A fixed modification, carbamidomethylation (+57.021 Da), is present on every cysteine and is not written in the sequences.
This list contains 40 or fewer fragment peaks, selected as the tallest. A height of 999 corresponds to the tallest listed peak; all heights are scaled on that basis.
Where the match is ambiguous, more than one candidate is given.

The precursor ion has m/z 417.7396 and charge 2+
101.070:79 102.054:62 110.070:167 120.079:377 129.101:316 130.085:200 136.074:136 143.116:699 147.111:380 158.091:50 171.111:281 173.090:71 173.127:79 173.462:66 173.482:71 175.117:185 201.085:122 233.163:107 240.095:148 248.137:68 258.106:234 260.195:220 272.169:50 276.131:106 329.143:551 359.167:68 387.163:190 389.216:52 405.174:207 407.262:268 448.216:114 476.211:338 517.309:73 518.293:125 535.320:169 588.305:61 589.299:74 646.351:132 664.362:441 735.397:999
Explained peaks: 147.111 y1 +K, 260.195 y2 +I, 407.262 y3 +F, 535.320 y4 +Q, 664.362 y5 +E, 735.397 y6 +A, 171.111 b2 +VA, 129.101 y1-H2O, 130.085 y1-NH3, 517.309 y4-H2O, 518.293 y4-NH3, 646.351 y5-H2O, 143.116 a2, 173.090 internal AE-CO, 201.085 internal AE, 240.095 internal EQ-H2O, 248.137 internal QF-CO, 258.106 internal EQ, 276.131 internal QF, 329.143 internal AEQ, 387.163 internal EQF-H2O, 389.216 internal QFI, 405.174 internal EQF, 476.211 internal AEQF, 101.070 Q immonium, 102.054 E immonium, 120.079 F immonium
Rank 1: VAEQFIK
Probability: 99%
Mods: none
Elemental formula: C39H63N9O11
Error: -0.1 ppm

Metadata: Sampled organism(s): Labeo rohita. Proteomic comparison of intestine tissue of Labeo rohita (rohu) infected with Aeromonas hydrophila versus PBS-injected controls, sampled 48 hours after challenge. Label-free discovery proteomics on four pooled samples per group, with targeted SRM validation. The sample: material: intestine tissue; treatment: vehicle (PBS injection); time: 48 hours post infection. Digested with trypsin. The instrument in this experiment was Orbitrap Fusion; ions were fragmented by HCD.